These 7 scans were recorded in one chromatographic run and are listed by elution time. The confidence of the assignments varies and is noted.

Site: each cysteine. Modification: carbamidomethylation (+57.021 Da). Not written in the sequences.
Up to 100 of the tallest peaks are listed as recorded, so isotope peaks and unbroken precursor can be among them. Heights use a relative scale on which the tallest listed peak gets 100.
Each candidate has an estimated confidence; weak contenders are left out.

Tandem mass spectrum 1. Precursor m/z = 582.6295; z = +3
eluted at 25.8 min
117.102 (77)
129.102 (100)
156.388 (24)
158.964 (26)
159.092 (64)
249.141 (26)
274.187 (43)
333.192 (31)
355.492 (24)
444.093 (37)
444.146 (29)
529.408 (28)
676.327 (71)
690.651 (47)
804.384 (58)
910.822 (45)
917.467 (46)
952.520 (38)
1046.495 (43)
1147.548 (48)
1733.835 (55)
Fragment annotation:
- 676.327: y6
- 804.384: y7
- 1147.548: y10
- 917.467: y8
- 274.187: y2
Best match: VQGADKTEIQGTDEVR
P(correct): 90%
Modifications: none
Elemental formula: C71H120N22O29
Theoretical neutral mass: 1744.8592 Da
Explained intensity: 28%
Residues whose order the peaks leave open: V1-K6, T7-E8, G11-E14, V15-R16

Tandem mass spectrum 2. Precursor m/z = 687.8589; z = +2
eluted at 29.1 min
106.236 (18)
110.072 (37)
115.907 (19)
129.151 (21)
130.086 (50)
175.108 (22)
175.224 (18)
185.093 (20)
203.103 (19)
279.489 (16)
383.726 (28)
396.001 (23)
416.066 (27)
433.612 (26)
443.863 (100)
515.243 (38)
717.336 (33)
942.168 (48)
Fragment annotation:
- 130.086: y1-NH3
- 515.243: y4
- 110.072: imm. H
- 717.336: y6
- 175.108: a2
- 185.093: b2-H2O
- 203.103: b2
Best match: TTLSAAITTHCAK
P(correct): 90%
Modifications: only the fixed ones
Elemental formula: C57H99N17O20S
Theoretical neutral mass: 1373.6973 Da
Explained intensity: 39%
Residues whose order the peaks leave open: L3-I7, H10-K13

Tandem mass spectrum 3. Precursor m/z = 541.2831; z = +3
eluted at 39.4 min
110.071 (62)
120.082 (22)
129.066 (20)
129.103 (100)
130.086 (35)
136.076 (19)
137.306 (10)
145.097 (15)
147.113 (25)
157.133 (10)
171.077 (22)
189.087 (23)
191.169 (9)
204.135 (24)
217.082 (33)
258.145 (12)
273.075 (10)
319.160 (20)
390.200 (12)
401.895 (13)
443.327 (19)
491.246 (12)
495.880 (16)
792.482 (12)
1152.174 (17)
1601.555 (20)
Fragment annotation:
- 129.103: y1-H2O
- 130.086: y1-NH3
- 217.082: b2
- 147.113: y1
- 204.135: y2
- 189.087: a2
- 319.160: y3
- 491.246: y5
- 390.200: y4
Best match: TDSAIKELTTATADGK
P(correct): 90%
Modifications: none
Elemental formula: C67H116N18O28
Theoretical neutral mass: 1620.8206 Da
Explained intensity: 48%
Residues whose order the peaks leave open: T1-D2, S3-A11

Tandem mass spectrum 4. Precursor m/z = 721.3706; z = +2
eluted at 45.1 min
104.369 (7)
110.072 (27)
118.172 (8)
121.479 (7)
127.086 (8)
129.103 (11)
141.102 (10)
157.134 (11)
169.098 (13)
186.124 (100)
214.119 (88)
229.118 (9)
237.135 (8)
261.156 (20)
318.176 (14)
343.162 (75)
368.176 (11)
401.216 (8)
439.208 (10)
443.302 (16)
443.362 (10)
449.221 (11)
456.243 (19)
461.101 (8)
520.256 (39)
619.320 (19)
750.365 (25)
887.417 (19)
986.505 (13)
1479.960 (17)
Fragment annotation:
- 186.124: a2
- 214.119: b2
- 343.162: b3
- 520.256: y6
- 110.072: imm. H
- 750.365: y8
- 261.156: y3
- 456.243: b4
- 619.320: y7
- 887.417: y9
- 318.176: y4
- 986.505: y10
- 368.176: internal VHM
- 129.103: y1-H2O
- 449.221: y5
- 229.118: internal VE
- 237.135: internal VH
Best match: NVEIVHMVAMGGGK
P(correct): 99%
Modifications: none
Elemental formula: C61H104N18O18S2
Theoretical neutral mass: 1440.7217 Da
Explained intensity: 79%
Residues whose order the peaks leave open: N1-V2, G12-K14

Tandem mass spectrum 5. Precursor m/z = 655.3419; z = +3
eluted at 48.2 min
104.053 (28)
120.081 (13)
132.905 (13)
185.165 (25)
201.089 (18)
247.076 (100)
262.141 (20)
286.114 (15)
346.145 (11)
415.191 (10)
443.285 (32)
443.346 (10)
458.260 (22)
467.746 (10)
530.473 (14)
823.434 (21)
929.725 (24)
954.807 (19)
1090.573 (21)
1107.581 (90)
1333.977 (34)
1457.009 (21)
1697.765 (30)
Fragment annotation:
- 247.076: b2
- 1107.581: y10
- 104.053: imm. M
- 823.434: y7
- 1090.573: y10-NH3
- 286.114: internal GNN
- 120.081: imm. F
- 346.145: b3
Best match: MDVIGNNIANVNTTGFKR
P(correct): 60%

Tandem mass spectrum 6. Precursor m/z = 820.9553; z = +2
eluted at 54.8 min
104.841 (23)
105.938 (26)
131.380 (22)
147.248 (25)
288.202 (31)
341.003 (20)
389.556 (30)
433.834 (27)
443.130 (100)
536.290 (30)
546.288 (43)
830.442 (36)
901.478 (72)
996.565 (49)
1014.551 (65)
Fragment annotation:
- 901.478: y8
- 1014.551: y9
- 996.565: y9-H2O
- 546.288: y4
- 830.442: y7
- 288.202: y2
Best match: ILGQSQLANGIEEIR
P(correct): 90%
Modifications: none
Elemental formula: C70H121N21O24
Theoretical neutral mass: 1639.8893 Da
Explained intensity: 50%
Residues whose order the peaks leave open: I1-Q6, N9-I11, I14-R15

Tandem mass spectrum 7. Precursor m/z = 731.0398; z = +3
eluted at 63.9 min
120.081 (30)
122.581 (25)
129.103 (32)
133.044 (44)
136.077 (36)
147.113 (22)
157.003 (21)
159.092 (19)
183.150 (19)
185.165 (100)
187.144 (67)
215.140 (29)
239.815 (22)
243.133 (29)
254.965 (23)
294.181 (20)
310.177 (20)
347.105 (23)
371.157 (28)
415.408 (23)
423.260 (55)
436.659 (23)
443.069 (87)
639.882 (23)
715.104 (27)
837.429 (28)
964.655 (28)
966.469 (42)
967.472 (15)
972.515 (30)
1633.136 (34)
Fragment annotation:
- 185.165: a2
- 423.260: y3
- 133.044: imm. C(cam)
- 966.469: y8
- 136.077: imm. Y
- 129.103: y1-H2O
- 837.429: y7
- 347.105: internal CEG
- 147.113: y1
- 310.177: y2
- 967.472: y8 iso1
Best match: LVCEGANGPITLEADDILYK
P(correct): 90%
Modifications: only the fixed ones
Elemental formula: C96H155N23O33S
Theoretical neutral mass: 2190.0878 Da
Explained intensity: 41%
Residues whose order the peaks leave open: L1-L12, A14-I17

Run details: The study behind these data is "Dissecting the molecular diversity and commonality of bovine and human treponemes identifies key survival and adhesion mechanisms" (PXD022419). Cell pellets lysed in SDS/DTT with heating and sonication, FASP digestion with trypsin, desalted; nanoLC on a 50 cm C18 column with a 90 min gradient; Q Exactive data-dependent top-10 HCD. Proteins were digested with trypsin. The instrument used was Q Exactive.